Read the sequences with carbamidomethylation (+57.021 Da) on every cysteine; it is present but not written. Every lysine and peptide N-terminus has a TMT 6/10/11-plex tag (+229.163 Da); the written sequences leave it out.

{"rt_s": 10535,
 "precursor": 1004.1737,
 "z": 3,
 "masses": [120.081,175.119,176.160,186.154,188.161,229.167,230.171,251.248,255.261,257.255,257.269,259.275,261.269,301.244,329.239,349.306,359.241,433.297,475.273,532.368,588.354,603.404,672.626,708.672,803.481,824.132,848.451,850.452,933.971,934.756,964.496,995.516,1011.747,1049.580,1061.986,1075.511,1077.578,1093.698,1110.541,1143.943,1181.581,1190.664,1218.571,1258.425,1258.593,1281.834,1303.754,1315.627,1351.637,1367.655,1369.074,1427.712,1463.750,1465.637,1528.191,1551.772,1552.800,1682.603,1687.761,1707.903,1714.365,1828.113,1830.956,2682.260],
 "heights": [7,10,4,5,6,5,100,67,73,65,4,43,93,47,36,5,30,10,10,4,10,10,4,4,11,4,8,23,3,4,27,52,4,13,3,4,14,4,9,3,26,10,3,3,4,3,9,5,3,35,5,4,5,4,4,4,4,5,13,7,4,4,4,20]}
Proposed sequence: VPTNEEEEEKWADFSSISDLAR, 90%
Modifications: only the fixed ones
Chemical formula: C126[13C]8H206N30[15N]2O46
Calculated mass: 3009.4973 Da
Error: +0.7 ppm
Intensity explained: 38%
Cleavages seen: 8 of 21
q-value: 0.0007
Observed mass: 3009.499 Da
Order not shown by the fragments: P2-K10, S15-D19, L20-A21
Annotated peaks: 230.171: tag ion, 995.516: y9, 301.244: a1, 329.239: b1, 1367.655: y12, 359.241: y3, 1181.581: y11, 2682.260: y21, 175.119: y1, 1110.541: y10, 848.451: y8, 120.081: F immonium, 1707.903: y13-NH3

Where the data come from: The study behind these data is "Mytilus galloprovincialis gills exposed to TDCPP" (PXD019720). Source species: Mytilus galloprovincialis. The sample: run type: fraction series; material: gills; mixed conditions: control, solvent control (acetone) and TDCPP 10 µg/L at 7 and 28 days; extract: high pH reversed-phase peptide fraction; fraction: fraction 4. The sample was digested using trypsin. Source instrument: LTQ Orbitrap Elite.